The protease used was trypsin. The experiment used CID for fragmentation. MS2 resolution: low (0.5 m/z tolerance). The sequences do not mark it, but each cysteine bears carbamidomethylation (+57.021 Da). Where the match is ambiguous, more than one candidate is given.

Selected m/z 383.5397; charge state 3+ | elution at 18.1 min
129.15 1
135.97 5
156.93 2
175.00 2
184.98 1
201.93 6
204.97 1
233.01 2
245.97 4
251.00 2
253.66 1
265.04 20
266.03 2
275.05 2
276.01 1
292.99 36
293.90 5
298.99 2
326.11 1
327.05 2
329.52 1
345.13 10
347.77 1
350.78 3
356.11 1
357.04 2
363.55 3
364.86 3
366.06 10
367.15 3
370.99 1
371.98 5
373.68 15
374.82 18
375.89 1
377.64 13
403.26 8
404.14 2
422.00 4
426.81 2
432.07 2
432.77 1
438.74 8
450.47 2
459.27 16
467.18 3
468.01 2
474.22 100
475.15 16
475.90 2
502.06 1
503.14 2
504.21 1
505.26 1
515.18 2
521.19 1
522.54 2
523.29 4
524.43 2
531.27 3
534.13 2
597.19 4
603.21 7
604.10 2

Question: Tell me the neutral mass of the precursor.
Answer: It comes to 1147.597 Da, via (m/z − 1.00728) × 3.

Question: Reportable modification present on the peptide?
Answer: No, none.

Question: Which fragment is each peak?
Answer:
y4+ 531.27
y7++ 438.74
y7+++ 292.99
b6++ or y6++ 373.68
precursor-H2O+++ 377.64

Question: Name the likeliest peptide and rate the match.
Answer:
  CLESQKQKK 0.90

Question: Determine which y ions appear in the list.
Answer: y4 and y7.

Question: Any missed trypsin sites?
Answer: 2 altogether: after K6 and K8.

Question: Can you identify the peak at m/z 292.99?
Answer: It is y7+++ at m/z 292.99: the last 7 residues (ESQKQKK), charge 3+.